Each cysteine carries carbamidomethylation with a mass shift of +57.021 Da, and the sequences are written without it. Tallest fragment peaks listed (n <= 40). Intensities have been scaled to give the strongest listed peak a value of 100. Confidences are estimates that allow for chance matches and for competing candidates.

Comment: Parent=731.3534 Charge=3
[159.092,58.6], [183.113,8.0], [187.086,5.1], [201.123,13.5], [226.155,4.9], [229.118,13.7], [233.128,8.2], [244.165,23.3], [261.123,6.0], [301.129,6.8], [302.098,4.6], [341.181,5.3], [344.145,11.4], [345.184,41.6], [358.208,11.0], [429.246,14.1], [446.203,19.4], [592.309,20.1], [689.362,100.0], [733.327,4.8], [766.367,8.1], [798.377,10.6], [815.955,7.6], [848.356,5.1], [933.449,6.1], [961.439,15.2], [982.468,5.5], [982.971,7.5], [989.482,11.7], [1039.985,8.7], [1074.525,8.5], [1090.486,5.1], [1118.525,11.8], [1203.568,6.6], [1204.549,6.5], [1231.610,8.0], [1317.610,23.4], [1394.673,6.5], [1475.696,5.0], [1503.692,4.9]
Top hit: LDDFGIHYIEGGWPYANPK
Assignment confidence: 0.99
Mods: none; Calculated monoisotopic mass: 2191.0375 Da; Precursor error: +0.4 ppm; Backbone bonds with an ion: 14 of 18; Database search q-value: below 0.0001; Organism: Aquifex aeolicus
Peak assignments: {"159.092": "imm W", "201.123": "a2", "226.155": "y2-H2O", "229.118": "b2", "233.128": "int. PY-CO", "244.165": "y2", "261.123": "int. PY", "301.129": "int. HY", "341.181": "y3-NH3", "344.145": "b3", "345.184": "y6++", "358.208": "y3", "429.246": "y4", "446.203": "int. PYAN", "592.309": "y5", "689.362": "y6", "766.367": "y13++", "798.377": "b7", "933.449": "a8", "961.439": "b8", "982.468": "y17++", "982.971": "y17++ 13C", "989.482": "y9", "1039.985": "y18++", "1074.525": "b9", "1118.525": "y10", "1203.568": "b10", "1231.610": "y11", "1317.610": "b12", "1394.673": "y12", "1475.696": "a13", "1503.692": "b13"}

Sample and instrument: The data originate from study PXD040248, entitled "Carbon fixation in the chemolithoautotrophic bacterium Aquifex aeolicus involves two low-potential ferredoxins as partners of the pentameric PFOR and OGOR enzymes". Organism of origin: Aquifex aeolicus. Sample conditions: strain: VF5; material: cells; medium: SME mineral medium with H2/CO2 and thiosulfate; time: late exponential phase; extract: soluble fraction. Enzyme: trypsin. MS/MS on Q Exactive, fragmentation by HCD.